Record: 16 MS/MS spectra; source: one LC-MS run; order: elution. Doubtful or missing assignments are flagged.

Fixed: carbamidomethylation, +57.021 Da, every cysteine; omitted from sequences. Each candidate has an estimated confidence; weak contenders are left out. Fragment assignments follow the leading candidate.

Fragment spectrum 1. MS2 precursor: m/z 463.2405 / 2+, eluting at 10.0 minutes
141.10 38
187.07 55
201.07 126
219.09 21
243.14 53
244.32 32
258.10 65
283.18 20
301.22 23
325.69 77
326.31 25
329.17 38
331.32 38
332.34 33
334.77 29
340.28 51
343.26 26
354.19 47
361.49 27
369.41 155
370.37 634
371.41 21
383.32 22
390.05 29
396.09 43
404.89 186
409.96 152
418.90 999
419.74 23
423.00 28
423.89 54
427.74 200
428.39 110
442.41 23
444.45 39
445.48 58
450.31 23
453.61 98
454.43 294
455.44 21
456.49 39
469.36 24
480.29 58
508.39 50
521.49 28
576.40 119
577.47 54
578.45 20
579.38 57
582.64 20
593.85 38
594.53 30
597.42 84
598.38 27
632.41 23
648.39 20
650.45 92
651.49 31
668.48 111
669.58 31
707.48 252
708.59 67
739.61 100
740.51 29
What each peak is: y2 +EA = 219.09, y4 +HL = 469.36, y5 +K = 597.42, y6 +A = 668.48, y7 +A = 739.61, y7^2+ = 370.37, y8^2+ +D = 427.74, b2 +AD = 187.07, b3 +A = 258.10, b4 +A = 329.17, b7 +KHL = 707.48, y2-H2O = 201.07, y5-H2O = 579.38, y6-H2O = 650.45, b6-H2O = 576.40, b8^2+ or y8-H2O^2+ = 418.90, parent-H2O^2+ = 454.43, y5 13C = 598.38, y6 13C = 669.58, b7 13C = 708.59, y7 13C = 740.51
Sequences that fit:
- ADAAKHLEA - 0.99

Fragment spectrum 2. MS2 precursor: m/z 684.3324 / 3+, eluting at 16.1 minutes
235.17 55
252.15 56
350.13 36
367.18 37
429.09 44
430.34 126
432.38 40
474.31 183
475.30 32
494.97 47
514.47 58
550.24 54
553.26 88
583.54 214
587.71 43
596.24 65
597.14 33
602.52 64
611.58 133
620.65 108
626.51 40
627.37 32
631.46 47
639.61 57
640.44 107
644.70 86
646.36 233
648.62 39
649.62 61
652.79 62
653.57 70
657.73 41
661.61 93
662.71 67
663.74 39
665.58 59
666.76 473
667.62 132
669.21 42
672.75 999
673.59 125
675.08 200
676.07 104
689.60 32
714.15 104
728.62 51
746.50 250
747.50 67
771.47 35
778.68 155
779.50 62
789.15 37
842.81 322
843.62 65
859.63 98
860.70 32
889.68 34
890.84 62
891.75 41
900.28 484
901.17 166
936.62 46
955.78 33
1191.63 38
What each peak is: y5 = 474.31, y7 +SK = 689.60, y8 +G = 746.50, y9 +I = 859.63, y9^2+ = 430.34, y10^2+ +E = 494.97, y12^2+ +YQ = 640.44, y13^2+ +F = 714.15, y14^2+ +E = 778.68, y15^2+ +K = 842.81, y16^2+ +D = 900.28, y17^3+ +H = 646.36, b2 +NH = 252.15, b3 +D = 367.18, b6 +KEF = 771.47, b9 +YQE = 1191.63, b10^2+ +I = 652.79, b13^2+ +GSK = 789.15, b2-NH3 = 235.17, b11-H2O^2+ or b11-NH3^2+ = 672.75, y5 13C = 475.30, y8 13C = 747.50, y9 13C = 860.70
Sequences that fit:
- NHDKEFYQEIGSKGGNAR with an M+1 precursor - 0.98

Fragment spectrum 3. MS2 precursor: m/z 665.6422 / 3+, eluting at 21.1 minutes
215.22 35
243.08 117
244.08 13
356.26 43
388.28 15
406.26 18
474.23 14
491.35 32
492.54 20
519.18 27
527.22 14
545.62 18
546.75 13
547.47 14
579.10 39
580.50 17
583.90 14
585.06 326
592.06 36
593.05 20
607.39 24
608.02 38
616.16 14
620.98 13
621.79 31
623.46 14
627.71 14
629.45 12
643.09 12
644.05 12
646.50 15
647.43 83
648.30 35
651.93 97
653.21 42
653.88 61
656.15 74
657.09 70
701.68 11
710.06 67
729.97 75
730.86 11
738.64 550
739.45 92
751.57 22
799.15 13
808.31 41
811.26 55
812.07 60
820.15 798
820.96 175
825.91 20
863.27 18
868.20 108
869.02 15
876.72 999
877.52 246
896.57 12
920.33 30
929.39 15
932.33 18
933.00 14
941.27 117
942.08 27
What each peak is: y11^2+ = 710.06, y12^2+ +G = 738.64, y13^2+ +Y = 820.15, y14^2+ +I = 876.72, y14^3+ = 585.06, y15^2+ +E = 941.27, b2 +LE = 243.08, b3 +I = 356.26, b4 +Y = 519.18, y14-NH3^2+ = 868.20, a2 = 215.22, a6 = 647.43
Sequences that fit:
- LEIYGVCQECSKKENH with an M+1 precursor - 0.40
- LEIYGVCQ[Deamidated]ECSKKENH - 0.35
- LEIYGVCQECSKKEN[Deamidated]H - 0.25
The 1 Da shift has two readings: isotope or deamidation.

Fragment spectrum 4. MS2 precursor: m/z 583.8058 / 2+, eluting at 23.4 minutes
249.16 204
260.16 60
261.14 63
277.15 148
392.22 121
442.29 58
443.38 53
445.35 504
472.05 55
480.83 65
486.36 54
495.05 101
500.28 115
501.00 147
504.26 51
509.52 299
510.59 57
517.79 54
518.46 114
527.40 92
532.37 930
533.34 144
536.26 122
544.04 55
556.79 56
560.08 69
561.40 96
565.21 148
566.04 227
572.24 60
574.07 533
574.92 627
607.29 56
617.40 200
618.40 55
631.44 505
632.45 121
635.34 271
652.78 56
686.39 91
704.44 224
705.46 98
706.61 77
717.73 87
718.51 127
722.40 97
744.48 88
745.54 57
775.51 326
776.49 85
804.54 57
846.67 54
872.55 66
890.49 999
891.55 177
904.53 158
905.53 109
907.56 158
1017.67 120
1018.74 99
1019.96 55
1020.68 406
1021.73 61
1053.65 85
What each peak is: y4 = 445.35, y5 +S = 532.37, y6 +V = 631.44, y7 +S = 718.51, y8 +G = 775.51, y9 +D = 890.49, y10 +Y = 1053.65, y10^2+ = 527.40, b2 +IY = 277.15, b3 +D = 392.22, b5 +GS = 536.26, b6 +V = 635.34, b7 +S = 722.40, b9 +GK = 907.56, b10 +L = 1020.68, y9-H2O = 872.55, b6-H2O = 617.40, b7-H2O = 704.44, a2 = 249.16, a6 = 607.29, parent-H2O^2+ = 574.92, y5 13C = 533.34, b6-H2O 13C = 618.40, y6 13C = 632.45, b7-H2O 13C = 705.46, y8 13C = 776.49, y9 13C = 891.55, b10 13C = 1021.73
Sequences that fit:
- IYDGSVSGKLQ - 0.99

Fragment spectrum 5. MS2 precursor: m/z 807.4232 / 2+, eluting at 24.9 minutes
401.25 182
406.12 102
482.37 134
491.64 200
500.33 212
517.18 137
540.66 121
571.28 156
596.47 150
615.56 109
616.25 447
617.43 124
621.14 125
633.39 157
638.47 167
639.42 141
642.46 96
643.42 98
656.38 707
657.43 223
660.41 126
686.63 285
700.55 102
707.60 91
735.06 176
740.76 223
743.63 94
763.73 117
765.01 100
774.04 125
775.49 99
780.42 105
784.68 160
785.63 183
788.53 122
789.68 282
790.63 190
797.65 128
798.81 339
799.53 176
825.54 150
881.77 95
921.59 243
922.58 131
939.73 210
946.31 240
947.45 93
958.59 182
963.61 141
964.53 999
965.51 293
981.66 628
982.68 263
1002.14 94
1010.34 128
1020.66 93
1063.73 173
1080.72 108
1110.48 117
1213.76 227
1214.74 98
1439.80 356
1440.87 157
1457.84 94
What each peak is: y3 +PER = 401.25, y5 +VR = 656.38, y6 +E = 785.63, y8 +PV = 981.66, y9 +V = 1080.72, y11^2+ +YQ = 686.63, y12^2+ +N = 743.63, b4 = 406.12, b6 +QV = 633.39, b9 +PVE = 958.59, b11 +VR = 1213.76, b13 +PE = 1439.80, y5-H2O = 638.47, y8-H2O = 963.61, y9-NH3 = 1063.73, b6-NH3 = 616.25, parent-H2O^2+ = 798.81, b6-NH3 13C = 617.43, y5 13C = 657.43, y8 13C = 982.68, b11 13C = 1214.74, b13 13C = 1440.87
Sequences that fit:
- GANYQVPVEVRPER - 0.99

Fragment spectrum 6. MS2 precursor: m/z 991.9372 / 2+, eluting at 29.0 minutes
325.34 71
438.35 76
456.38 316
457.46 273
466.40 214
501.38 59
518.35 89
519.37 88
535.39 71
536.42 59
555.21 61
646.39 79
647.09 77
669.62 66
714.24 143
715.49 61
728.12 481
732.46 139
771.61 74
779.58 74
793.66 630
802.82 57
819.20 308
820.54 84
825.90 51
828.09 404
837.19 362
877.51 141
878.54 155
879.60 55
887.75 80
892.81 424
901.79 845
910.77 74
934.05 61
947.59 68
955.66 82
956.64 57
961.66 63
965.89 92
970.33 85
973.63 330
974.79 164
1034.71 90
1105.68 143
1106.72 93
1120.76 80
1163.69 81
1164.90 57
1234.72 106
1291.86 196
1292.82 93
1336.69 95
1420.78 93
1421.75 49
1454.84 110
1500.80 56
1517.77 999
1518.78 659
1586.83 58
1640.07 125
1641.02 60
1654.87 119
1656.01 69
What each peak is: y6 = 820.54, y8 +RE = 1105.68, y9 +E = 1234.72, y10 +W = 1420.78, y11 +P = 1517.77, y12 +H = 1654.87, y12^2+ = 828.09, y13^2+ +V = 877.51, b4 = 466.40, b7 +PWE = 878.54, b8 +R = 1034.71, b9 +E = 1163.69, b10 +Q = 1291.86, b11 +Y = 1454.84, b11^2+ = 728.12, b12^2+ +M = 793.66, b13^2+ +S = 837.19, b14^2+ +Q[Deamidated] = 901.79, y11-NH3 = 1500.80, y12-H2O^2+ = 819.20, b6-NH3 = 732.46, a4 = 438.35, a5 = 535.39, b7 13C = 879.60, y8 13C = 1106.72, b10 13C = 1292.82, y10 13C = 1421.75, y11 13C = 1518.78
Sequences that fit:
- TQVHPWEREQYMSQ[Deamidated]Y - 0.55
- TQVHPWEREQ[Deamidated]YMSQY - 0.35
Positional isomers that this scan does not fully resolve.

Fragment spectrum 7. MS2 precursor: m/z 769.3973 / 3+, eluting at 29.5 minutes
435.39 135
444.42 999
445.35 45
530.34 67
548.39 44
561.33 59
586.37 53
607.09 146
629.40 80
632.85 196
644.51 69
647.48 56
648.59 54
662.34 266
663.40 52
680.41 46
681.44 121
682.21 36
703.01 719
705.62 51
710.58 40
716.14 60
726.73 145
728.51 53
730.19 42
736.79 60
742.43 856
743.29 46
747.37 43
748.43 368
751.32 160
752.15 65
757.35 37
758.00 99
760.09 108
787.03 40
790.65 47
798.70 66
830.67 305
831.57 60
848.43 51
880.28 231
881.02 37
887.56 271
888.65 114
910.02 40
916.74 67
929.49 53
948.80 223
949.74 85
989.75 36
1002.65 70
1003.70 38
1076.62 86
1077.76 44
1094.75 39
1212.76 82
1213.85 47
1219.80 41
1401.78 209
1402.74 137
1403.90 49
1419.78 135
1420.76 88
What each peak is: y5 = 561.33, y6 +T = 662.34, y7 +K = 790.65, y8 +P = 887.56, y8^2+ = 444.42, y9 +D = 1002.65, y11 +PL = 1212.76, y11^2+ = 607.09, y12^2+ +M[Oxidation] = 680.41, y13^2+ +V = 730.19, y14^2+ +N = 787.03, y15^2+ +S = 830.67, y16^2+ +V = 880.28, y17^2+ +H = 948.80, y17^3+ = 632.85, y19^3+ +PI = 703.01, y20^3+ +A = 726.73, b5 = 548.39, b6 +V = 647.48, b8 +SN = 848.43, b10 +VM[Oxidation] = 1094.75, b13 +PLD = 1419.78, b13^2+ = 710.58, b5-H2O = 530.34, b6-H2O = 629.40, b9-H2O = 929.49, b10-H2O = 1076.62, b13-H2O = 1401.78, y6 13C = 663.40, y8 13C = 888.65, y9 13C = 1003.70, b10-H2O 13C = 1077.76, y11 13C = 1213.85, b13-H2O 13C = 1402.74, b13 13C = 1420.76
Sequences that fit:
- EAPIHVSNVM[Oxidation]PLDPKTGEVTR - 0.99

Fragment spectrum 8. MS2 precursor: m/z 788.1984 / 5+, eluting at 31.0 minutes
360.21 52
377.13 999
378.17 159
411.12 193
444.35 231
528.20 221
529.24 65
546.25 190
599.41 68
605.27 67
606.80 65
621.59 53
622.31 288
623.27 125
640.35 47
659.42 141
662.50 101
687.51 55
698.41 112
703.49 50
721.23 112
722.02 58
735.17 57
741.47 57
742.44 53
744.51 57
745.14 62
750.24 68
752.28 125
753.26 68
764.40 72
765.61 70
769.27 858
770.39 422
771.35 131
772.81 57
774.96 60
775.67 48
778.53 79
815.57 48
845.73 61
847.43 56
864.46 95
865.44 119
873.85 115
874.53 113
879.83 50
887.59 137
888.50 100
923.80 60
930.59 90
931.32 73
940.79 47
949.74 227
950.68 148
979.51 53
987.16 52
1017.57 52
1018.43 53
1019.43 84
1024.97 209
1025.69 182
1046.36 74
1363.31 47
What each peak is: y6 = 662.50, y8 +PK = 887.59, y8^2+ = 444.35, y19^2+ = 1046.36, y24^3+ = 874.53, y29^3+ = 1024.97, b8 = 865.44, b10^2+ +PQ = 546.25, b13^2+ +GGI = 659.42, b26^2+ = 1363.31, b8-H2O = 847.43
Sequences that fit:
- HSKPTQAN[Deamidated]PQGGISNQEAPIHVSN[Deamidated]VMPLDPKTGEVTR - 0.25
- HSKPTQANPQ[Deamidated]GGISNQEAPIHVSN[Deamidated]VMPLDPKTGEVTR - 0.20
- HSKPTQAN[Deamidated]PQGGISNQEAPIHVSNVMPLDPKTGEVTR with an M+1 precursor - 0.15
- HSKPTQ[Deamidated]ANPQGGISNQEAPIHVSN[Deamidated]VMPLDPKTGEVTR - 0.10

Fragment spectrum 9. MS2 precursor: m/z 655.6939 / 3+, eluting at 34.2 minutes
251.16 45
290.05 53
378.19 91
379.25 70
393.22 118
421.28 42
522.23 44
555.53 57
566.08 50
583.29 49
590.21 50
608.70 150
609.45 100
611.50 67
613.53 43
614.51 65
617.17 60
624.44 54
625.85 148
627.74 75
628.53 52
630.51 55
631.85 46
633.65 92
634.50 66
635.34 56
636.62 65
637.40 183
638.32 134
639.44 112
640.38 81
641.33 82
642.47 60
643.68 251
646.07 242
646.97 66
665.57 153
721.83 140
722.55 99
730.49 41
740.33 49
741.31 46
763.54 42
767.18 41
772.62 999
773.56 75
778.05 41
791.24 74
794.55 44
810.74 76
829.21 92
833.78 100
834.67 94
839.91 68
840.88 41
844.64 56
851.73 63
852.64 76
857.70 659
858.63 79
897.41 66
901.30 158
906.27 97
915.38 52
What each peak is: y5 = 614.51, y11^2+ = 608.70, y12^2+ +I = 665.57, y13^2+ +L = 721.83, y14^2+ +T = 772.62, y15^2+ +I = 829.21, y16^2+ +G = 857.70, y17^2+ +S = 901.30, b2 +YS = 251.16, b4 +GI = 421.28, b5 +T = 522.23, a4 = 393.22
Sequences that fit:
- YSGITLINNAGM[Oxidation]VTPIKR with an M+1 precursor - 0.90

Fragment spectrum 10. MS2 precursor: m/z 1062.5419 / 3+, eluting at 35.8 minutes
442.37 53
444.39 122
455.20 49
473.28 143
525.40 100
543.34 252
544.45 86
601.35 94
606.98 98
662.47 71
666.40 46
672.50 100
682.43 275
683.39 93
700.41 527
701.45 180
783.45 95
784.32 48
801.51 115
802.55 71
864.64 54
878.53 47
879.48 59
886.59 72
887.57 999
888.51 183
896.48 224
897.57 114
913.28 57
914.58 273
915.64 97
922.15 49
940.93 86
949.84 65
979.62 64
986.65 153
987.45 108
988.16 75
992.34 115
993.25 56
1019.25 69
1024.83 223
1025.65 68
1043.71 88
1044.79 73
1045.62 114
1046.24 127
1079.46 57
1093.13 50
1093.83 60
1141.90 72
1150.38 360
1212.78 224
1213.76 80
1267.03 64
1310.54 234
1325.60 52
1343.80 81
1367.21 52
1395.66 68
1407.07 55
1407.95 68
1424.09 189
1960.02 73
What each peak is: y6 = 662.47, y8 +PK = 887.57, y8^2+ = 444.39, y11 +PLD = 1212.78, y11^2+ = 606.98, y12 +M = 1343.80, y12^2+ = 672.50, y17^2+ = 940.93, y19^2+ +PI = 1045.62, y23^2+ = 1267.03, y24^2+ +S = 1310.54, y25^2+ +I = 1367.21, y26^2+ +G = 1395.66, y27^2+ +G = 1424.09, y27^3+ = 949.84, y28^3+ +Q = 992.34, y29^3+ +P = 1024.83, b9 = 896.48, b18^2+ = 922.15, b22^2+ = 1150.38, y5-H2O = 543.34, y12-H2O = 1325.60, b9-H2O = 878.53, b9-NH3 = 879.48, b11-NH3 = 1079.46, y5-H2O 13C = 544.45, y8 13C = 888.51, b9 13C = 897.57, y11 13C = 1213.76
Sequences that fit:
- NPQGGISNQEAPIHVSNVMPLDPKTGEVTR - 0.90

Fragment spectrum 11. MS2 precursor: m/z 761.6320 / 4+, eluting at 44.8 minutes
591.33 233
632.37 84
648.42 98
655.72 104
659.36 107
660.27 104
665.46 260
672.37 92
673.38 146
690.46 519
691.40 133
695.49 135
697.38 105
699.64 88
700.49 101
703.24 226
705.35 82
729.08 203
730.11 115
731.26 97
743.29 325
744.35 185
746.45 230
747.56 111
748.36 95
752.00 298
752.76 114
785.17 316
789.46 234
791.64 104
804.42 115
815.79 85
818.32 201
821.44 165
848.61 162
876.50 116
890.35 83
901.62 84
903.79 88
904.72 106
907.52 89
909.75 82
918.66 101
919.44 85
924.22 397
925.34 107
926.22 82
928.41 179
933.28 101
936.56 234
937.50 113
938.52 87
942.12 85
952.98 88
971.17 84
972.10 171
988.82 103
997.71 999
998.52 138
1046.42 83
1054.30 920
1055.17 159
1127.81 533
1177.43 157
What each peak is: y5 = 591.33, y6 +V = 690.46, y7 +V = 789.46, y8 +F = 936.56, b16^2+ = 924.22, b17^2+ +F = 997.71, b18^2+ +L = 1054.30, b19^2+ +F = 1127.81, b20^2+ +V = 1177.43, b20^3+ = 785.17, y6 13C = 691.40, y8 13C = 937.50
Sequences that fit:
- VLTPGKEYEVKNETEEFLFVVDNTNK with an M+1 precursor - 0.75
- VLTPGKEYEVKN[Deamidated]ETEEFLFVVDNTNK - 0.15
The 1 Da shift has two readings: isotope or deamidation.

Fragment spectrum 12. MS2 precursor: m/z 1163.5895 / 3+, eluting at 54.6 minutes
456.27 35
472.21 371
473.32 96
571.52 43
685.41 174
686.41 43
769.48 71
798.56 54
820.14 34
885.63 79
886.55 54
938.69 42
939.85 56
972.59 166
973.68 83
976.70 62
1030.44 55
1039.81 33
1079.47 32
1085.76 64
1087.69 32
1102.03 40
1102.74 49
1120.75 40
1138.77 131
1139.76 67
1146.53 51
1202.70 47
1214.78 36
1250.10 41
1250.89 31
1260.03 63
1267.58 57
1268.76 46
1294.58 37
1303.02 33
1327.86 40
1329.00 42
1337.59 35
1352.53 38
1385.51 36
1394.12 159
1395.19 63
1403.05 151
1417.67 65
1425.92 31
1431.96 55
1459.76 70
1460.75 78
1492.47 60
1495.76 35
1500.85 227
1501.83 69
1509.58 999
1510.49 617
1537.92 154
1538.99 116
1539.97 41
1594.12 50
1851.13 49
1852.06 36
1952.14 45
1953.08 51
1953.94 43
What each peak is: y4 = 472.21, y5 +V = 571.52, y6 +N = 685.41, y7 +I = 798.56, y8 +S = 885.63, y9 +S = 972.59, y10 +L = 1085.76, y12 +NQ = 1327.86, y14 +PL = 1537.92, y14^2+ = 769.48, y15^2+ +T = 820.14, b9 = 938.69, b10 +T = 1039.81, b17 = 1851.13, b18 +T = 1952.14, b18^2+ = 976.70, b22^2+ = 1202.70, b26^2+ = 1403.05, b27^2+ +N = 1459.76, b28^2+ +V = 1509.58, b11-H2O = 1120.75, b11 or b21^2+ = 1138.77, b26-H2O^2+ or b26-NH3^2+ = 1394.12, y4 13C = 473.32, y6 13C = 686.41, y8 13C = 886.55, y9 13C = 973.68, y12 13C = 1329.00, y14 13C = 1538.99, b17 13C = 1852.06, b18 13C = 1953.08
Sequences that fit:
- ANPSLLDKVTVEYYGAQ[Deamidated]TPLNQLSSINVPEAR - 0.65
- AN[Deamidated]PSLLDKVTVEYYGAQTPLNQLSSINVPEAR - 0.20
Positional isomers that this scan does not fully resolve.

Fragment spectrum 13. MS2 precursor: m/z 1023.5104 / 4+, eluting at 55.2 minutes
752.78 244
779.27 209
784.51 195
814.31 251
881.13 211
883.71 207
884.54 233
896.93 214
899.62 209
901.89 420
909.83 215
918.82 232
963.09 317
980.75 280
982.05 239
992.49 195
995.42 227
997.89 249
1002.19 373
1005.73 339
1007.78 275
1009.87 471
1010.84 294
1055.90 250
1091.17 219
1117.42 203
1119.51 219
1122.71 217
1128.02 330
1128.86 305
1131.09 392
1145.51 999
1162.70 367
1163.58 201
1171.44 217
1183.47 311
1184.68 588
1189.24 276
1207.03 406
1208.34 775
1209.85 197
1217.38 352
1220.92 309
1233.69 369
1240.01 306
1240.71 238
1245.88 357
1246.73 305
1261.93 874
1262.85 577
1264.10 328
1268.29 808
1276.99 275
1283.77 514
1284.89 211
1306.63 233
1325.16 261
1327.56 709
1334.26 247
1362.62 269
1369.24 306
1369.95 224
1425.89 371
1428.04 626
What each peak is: y9 = 1122.71, y12 +TDS = 1425.89, y20^2+ = 1145.51, y22^2+ +GS = 1217.38, y24^2+ +DT = 1325.16, y33^3+ = 1245.88, b20^2+ = 1128.02, b21^2+ +I = 1184.68, b23^2+ +AI = 1276.99, y8-NH3 = 992.49, y11-H2O = 1306.63
Sequences that fit:
- NQLINEFKTHESDTGSPEVQIAILTDSINNLNEHLR with an M+1 precursor - 0.35
- NQLINEFKTHESDTGSPEVQ[Deamidated]IAILTDSINNLNEHLR - 0.10
- NQ[Deamidated]LINEFKTHESDTGSPEVQIAILTDSINNLNEHLR - 0.10
- NQLIN[Deamidated]EFKTHESDTGSPEVQIAILTDSINNLNEHLR - 0.10

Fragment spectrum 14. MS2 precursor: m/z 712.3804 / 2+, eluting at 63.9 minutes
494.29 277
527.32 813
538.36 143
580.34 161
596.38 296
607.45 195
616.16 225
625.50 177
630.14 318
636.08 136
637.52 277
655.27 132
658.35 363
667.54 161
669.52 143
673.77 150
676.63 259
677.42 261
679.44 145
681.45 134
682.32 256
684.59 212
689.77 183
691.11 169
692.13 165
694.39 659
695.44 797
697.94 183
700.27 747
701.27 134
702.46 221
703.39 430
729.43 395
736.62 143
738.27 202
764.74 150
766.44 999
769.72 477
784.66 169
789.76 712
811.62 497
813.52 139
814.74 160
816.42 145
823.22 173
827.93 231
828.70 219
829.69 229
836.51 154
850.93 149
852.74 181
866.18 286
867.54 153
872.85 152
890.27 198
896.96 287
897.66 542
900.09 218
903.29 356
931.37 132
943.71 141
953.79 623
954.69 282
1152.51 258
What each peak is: y5 = 527.32, y6 +M = 658.35, y7 +A = 729.43, b5 = 596.38, b6 +V = 695.44, b7 +A = 766.44, b6-H2O = 677.42, parent-H2O^2+ = 703.39
Sequences that fit:
- [Delta:H(2)C(2)]-VLELDVAMPGTPR - 0.80

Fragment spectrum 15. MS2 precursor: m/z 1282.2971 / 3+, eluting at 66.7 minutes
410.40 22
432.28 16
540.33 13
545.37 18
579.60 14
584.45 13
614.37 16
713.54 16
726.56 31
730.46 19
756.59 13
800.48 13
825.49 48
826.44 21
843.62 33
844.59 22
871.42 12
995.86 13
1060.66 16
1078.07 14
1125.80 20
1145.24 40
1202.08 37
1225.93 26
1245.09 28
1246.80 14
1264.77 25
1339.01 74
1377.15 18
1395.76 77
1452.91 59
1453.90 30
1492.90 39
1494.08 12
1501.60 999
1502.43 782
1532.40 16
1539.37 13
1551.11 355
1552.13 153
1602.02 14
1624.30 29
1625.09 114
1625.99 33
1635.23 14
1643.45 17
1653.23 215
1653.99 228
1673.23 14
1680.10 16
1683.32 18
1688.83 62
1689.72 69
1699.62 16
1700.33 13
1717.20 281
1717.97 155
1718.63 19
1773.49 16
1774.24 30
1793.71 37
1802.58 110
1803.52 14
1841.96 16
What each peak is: y12 = 1452.91, y22^2+ = 1339.01, y23^2+ +I = 1395.76, y25^2+ +PD = 1501.60, y26^2+ +V = 1551.11, y27^2+ +F = 1625.09, y28^2+ +G = 1653.23, y29^2+ +A = 1688.83, y30^2+ +G = 1717.20, y30^3+ = 1145.24, y31^2+ +I = 1774.24, y32^2+ +G = 1802.58, y32^3+ = 1202.08, b9 = 843.62, y25-H2O^2+ = 1492.90, b9-H2O = 825.49, b13-NH3 = 1264.77, b9 13C = 844.59, y12 13C = 1453.90
Sequences that fit:
- IQGIGAGFVPDILN[Deamidated]TEVYDEIFPVKNEEAFEYAR - 0.60
- IQGIGAGFVPDILNTEVYDEIFPVKN[Deamidated]EEAFEYAR - 0.30
Positional isomers that this scan does not fully resolve.

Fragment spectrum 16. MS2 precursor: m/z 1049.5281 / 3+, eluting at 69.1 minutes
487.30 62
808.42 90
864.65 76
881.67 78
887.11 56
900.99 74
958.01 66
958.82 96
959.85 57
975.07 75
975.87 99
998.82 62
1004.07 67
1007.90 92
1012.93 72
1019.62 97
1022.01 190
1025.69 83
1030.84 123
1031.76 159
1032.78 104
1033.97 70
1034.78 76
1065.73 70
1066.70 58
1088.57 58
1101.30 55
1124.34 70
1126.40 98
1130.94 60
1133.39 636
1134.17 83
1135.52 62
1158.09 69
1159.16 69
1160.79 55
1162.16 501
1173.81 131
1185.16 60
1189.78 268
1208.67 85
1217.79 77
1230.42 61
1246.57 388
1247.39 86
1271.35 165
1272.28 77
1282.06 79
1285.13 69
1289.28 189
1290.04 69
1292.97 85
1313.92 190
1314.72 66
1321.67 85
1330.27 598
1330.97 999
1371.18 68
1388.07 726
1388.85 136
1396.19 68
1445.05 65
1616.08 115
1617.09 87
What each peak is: y11 = 1217.79, y20^2+ = 1133.39, y22^2+ +LI = 1246.57, y23^2+ +A = 1282.06, y24^2+ +P = 1330.97, y25^2+ +D = 1388.07, y26^2+ +I = 1445.05, b5 = 487.30, b17^2+ = 900.99, b22^2+ = 1173.81, y24-H2O^2+ = 1321.67, y15-NH3^2+ or y15-H2O^2+ = 808.42
Sequences that fit:
- SGNIDPALIPYIMEKTGQ[Deamidated]TADEVLNTLNK - 0.65
- SGNIDPALIPYIMEKTGQTADEVLNTLNK with an M+1 precursor - 0.10
The 1 Da shift has two readings: isotope or deamidation.

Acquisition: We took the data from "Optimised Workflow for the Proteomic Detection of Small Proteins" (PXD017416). Sample: Bacillus subtilis subsp. subtilis str. 168. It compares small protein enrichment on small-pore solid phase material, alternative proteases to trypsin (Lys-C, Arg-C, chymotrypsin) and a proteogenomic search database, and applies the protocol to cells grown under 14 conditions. Experimental condition: strain: 168 trp+; material: cells (intracellular proteins); extract: Arg-C digest; method: LTQ Orbitrap Elite, CID. Proteins were subjected to digestion with trypsin. The peptide ions were fragmented by CID. Fragment tolerance: 0.5 m/z.